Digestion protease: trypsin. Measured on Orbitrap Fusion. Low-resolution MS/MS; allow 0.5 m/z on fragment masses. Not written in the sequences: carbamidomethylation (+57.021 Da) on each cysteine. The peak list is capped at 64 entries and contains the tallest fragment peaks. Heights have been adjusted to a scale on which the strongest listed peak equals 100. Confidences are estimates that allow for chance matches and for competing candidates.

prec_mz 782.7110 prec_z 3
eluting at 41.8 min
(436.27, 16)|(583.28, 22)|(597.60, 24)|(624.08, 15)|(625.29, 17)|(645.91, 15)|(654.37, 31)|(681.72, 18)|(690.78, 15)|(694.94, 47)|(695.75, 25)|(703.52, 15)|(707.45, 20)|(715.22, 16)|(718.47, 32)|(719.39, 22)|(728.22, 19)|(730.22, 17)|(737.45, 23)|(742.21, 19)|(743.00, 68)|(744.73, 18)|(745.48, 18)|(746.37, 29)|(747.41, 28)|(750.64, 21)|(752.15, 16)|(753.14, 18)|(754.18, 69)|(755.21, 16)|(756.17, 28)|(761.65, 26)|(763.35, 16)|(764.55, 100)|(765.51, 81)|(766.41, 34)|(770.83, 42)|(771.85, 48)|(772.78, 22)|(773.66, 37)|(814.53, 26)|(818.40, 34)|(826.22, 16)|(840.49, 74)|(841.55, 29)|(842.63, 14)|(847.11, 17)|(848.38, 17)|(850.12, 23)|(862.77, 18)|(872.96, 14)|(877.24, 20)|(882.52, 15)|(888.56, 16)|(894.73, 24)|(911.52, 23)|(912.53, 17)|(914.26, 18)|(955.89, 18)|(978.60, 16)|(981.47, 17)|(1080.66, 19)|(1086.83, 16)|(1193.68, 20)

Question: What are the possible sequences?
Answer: QQLDYGIYVINQAGEAM[Oxidation]FNR
ID confidence: 99%
Close rivals: none close

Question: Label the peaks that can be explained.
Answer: y3 (436.27) | y4 (583.28) | b10++ (597.60) | y5 (654.37) | b12++ (718.47) | b13++ (754.18) | b14-H2O++ (773.66) | b7 (818.40) | y7 (840.49) | y7 M+1 (841.55) | b15++ (847.11) | y15++ (850.12) | b16++ (882.52) | y8 (911.52) | y8 M+1 (912.53) | b8 (981.47) | b9 (1080.66) | b19++ (1086.83) | b10 (1193.68)

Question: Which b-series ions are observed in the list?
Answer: b7, b8, b9, b10, b12, b13, b15, b16 and b19.

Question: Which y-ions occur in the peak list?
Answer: y3, y4, y5, y7, y8 and y15.

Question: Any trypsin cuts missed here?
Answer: The peptide contains none.

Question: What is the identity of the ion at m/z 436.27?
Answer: For m/z 436.27, the assignment is y3: the last 3 residues (FNR), charge 1+.